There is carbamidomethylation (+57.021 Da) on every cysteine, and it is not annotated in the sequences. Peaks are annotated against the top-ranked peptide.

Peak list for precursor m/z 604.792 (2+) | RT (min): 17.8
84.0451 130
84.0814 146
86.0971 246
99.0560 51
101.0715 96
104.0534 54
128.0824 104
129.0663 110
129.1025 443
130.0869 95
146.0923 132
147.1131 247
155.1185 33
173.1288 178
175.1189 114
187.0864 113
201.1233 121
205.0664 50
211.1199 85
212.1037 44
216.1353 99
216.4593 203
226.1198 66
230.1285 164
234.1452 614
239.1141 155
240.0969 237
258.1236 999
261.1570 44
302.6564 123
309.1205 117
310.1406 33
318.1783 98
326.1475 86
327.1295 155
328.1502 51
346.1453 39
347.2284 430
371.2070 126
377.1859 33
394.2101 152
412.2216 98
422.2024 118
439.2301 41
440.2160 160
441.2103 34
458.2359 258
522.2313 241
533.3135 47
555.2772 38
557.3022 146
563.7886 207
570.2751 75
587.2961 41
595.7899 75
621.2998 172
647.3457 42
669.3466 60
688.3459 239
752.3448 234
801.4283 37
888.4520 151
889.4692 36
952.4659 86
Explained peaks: 84.0451 -> imm(Q-NH3), 84.0814 -> imm(K-NH3), 86.0971 -> imm(L/I), 101.0715 -> a1, 104.0534 -> imm(M), 129.1025 -> y1-H2O, 130.0869 -> y1-NH3, 147.1131 -> y1, 239.1141 -> b2-H2O, 240.0969 -> b2-NH3, 261.1570 -> y2, 318.1783 -> y3, 326.1475 -> b3-H2O, 327.1295 -> b3-NH3, 439.2301 -> b4-H2O, 440.2160 -> b4-NH3, 458.2359 -> y5-CH4SO, 522.2313 -> y5, 557.3022 -> y6-CH4SO, 570.2751 -> b5-H2O, 595.7899 -> p-H2O 2+, 621.2998 -> y6, 669.3466 -> b6-H2O, 688.3459 -> y7-CH4SO, 752.3448 -> y7, 801.4283 -> y8-CH4SO, 952.4659 -> y9
Best match: QQSIMVGM[Oxidation]GNK
Confidence: 99%
Elemental formula: C48H85N15O17S2
Calculated mass: 1207.5689 Da
Bond coverage: 7 of 10
Order taken from the database: S3-I4, G7-M8

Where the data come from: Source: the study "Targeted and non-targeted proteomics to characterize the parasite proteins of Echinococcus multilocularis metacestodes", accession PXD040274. This sample is of Echinococcus multilocularis origin. The sample: material: metacestode vesicle tissue; method: nanoLC C18, Q Exactive, data-dependent label-free. For digestion, trypsin was used. Acquired with HCD fragmentation.